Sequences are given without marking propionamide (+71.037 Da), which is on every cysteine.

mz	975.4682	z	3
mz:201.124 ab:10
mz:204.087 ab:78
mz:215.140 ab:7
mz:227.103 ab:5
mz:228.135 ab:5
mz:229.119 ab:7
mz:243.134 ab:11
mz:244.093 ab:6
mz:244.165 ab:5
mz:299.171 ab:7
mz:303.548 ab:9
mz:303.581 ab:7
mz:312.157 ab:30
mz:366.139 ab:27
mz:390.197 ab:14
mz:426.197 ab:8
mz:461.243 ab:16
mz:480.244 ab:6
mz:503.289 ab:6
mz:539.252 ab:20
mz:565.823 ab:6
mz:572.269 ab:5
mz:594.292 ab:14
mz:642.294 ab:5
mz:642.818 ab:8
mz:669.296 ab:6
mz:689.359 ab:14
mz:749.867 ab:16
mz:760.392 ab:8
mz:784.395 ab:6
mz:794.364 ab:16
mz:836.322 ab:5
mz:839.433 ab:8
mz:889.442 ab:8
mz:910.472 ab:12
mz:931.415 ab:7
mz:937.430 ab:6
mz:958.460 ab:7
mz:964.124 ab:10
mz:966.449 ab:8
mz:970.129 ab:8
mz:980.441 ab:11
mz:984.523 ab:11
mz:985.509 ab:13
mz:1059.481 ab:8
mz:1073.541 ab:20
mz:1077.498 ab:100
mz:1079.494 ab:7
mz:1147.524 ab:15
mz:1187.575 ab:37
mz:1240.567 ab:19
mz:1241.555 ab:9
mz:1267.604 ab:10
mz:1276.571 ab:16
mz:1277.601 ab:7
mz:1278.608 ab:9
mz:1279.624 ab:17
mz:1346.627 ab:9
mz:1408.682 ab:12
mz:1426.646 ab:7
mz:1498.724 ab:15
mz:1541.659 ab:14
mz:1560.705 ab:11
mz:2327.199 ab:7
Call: SPYLLQHAYNPVDWYPWGQEAFDK
Probability: 0.90
Other contenders: -
Mods: none
Intensity explained: 47%
Organism: Bos taurus
Residues whose order the peaks leave open: S1-L4, L5-H7, G18-E20, A21-K24
Ions assigned: internal PVD (312.157), internal NPVD (426.197), b4 (461.243), y4 (480.244), y9²⁺ (539.252), b10²⁺ (594.292), b11²⁺ (642.818), internal PWGQEA (669.296), b13²⁺ (749.867), y7 (794.364), b7 (839.433), b8 (910.472), y8 (980.441), y9-H2O (1059.481), b9 (1073.541), y9 (1077.498), b10 (1187.575), y10 (1240.567), b11-NH3 (1267.604), y11 (1426.646), b13 (1498.724), y12 (1541.659)

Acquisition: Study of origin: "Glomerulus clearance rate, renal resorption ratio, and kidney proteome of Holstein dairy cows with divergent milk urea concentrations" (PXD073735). Biological source: Bos taurus. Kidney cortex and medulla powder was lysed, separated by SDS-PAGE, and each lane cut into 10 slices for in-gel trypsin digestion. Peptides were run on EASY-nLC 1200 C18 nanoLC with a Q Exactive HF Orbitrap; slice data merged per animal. The sample: strain: German Holstein; material: kidney cortex and medulla; medium: total mixed ration, 15% crude protein. Proteolysis was carried out with trypsin. MS instrument: Q Exactive HF.